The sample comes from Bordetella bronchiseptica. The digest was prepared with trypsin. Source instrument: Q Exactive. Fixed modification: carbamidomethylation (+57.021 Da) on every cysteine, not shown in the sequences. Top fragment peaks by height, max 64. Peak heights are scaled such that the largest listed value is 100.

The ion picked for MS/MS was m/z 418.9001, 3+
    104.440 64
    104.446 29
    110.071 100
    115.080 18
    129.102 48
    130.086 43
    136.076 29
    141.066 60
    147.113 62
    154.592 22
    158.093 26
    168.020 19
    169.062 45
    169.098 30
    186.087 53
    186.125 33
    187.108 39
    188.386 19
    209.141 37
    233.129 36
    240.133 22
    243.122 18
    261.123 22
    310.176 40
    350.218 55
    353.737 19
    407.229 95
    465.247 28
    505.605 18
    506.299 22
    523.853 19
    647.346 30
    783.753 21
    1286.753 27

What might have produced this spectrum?
ANVDVLHVPYK (confident, 99%)

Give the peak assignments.
110.071 [imm H] | 129.102 [y1-H2O] | 130.086 [y1-NH3] | 136.076 [imm Y] | 147.113 [y1] | 158.093 [a2] | 169.062 [b2-NH3] | 186.087 [b2] | 233.129 [internal-PY-CO] | 261.123 [internal-PY] | 310.176 [y2] | 350.218 [internal-VLH] | 407.229 [y3] | 465.247 [internal-DVLH] | 506.299 [y4]